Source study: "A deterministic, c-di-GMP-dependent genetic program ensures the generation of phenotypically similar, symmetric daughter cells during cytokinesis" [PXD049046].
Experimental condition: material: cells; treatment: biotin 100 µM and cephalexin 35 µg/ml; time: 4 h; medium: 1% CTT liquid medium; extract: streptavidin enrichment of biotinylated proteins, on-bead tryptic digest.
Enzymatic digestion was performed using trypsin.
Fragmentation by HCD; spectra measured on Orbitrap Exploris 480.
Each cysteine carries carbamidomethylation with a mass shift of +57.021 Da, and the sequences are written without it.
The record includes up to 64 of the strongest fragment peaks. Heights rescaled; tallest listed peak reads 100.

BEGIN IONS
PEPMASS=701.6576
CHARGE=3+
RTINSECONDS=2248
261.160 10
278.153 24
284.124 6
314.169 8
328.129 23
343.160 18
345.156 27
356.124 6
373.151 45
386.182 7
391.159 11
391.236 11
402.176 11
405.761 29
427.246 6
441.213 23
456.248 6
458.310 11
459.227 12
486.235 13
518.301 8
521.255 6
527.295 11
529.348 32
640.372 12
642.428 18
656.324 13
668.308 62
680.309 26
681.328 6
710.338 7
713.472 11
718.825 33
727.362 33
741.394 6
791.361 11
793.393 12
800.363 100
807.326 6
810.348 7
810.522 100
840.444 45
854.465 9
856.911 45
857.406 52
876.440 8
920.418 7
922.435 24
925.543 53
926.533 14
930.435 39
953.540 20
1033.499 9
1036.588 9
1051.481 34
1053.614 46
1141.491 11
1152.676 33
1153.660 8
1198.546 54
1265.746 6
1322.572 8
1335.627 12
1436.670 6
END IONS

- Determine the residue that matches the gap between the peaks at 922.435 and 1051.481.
  That is a gap of 129.046, so it matches glutamate (E) (residue mass 129.043).

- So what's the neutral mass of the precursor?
  Computed: 2101.951 Da. Method: (m/z − 1.00728) × 3.

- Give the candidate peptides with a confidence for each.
  - ENFLYTHFEEICEIMK 99%

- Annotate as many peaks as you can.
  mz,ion
278.153,y2
391.236,y3
680.309,y5
793.393,y6
922.435,y7
1051.481,y8
1198.546,y9
668.308,y10^2
1436.670,y11
718.825,y11^2
800.363,y12^2
856.911,y13^2
930.435,y14^2
391.159,b3
791.361,y12-H2O^2
373.151,b3-H2O
486.235,b4-H2O
261.160,internal FL
386.182,internal THF
402.176,internal YTH
857.406,y13^2 isotope
Another precursor seems to contribute: IAEAGVDALIVQDPAIALVAR (3+), giving b3 314.169, y4 458.310, y5 529.348, y6 642.428, b7 656.324, b8 727.362, y8 810.522, b9 840.444, y9 925.543, y11 1152.676